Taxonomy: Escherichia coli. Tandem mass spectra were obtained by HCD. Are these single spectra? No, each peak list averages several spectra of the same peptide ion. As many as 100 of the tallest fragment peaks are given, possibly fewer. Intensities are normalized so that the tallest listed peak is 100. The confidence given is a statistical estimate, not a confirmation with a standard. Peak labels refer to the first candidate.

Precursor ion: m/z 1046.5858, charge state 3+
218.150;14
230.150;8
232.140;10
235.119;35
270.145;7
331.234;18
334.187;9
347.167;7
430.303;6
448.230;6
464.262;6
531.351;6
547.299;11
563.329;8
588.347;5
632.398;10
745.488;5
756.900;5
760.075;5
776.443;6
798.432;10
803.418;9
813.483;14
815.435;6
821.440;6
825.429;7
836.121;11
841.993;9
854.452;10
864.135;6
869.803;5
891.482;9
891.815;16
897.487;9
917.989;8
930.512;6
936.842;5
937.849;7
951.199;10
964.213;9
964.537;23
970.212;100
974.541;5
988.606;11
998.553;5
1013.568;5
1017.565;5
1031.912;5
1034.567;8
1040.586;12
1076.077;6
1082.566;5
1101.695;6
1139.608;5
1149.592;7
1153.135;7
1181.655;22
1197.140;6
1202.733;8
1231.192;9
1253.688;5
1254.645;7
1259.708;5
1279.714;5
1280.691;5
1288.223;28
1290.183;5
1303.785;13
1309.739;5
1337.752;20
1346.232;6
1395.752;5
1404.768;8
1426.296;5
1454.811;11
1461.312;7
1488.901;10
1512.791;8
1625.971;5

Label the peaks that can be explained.
218.150 = y2; 331.234 = y3; 430.303 = y4; 531.351 = y5; 632.398 = y6; 745.488 = y7; 988.606 = y10; 1101.695 = y11; 1202.733 = y12; 1303.785 = y13; 1488.901 = y15; 1625.971 = y16; 813.483 = y16++; 1017.565 = y19++; 1153.135 = y22++; 1181.655 = y23++; 1231.192 = y24++; 1288.223 = y25++; 1337.752 = y26++; 937.849 = y27+++; 1454.811 = y28++; 970.212 = y28+++; 230.150 = b2; 464.262 = b4; 563.329 = b5; 776.443 = b7; 1512.791 = b14; 756.900 = b14++; 825.429 = b15++; 917.989 = b17++; 1197.140 = b23++; 1253.688 = b24++; 1279.714 = y25-NH3++; 1280.691 = b12-H2O; 1395.752 = b27-NH3++; 1040.586 = p-H2O+++; 235.119 = int PH; 334.187 = int PHV; 448.230 = int PHVN; 547.299 = int PHVNV

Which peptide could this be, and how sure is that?
TKPHVNVGTIGH(+57.02)VDHGKTTLTAAITTVLAK - high, 85%; or TKPHVNVGTIGHVD(+57.02)HGKTTLTAAITTVLAK - very low, 10%
Localization is not certain.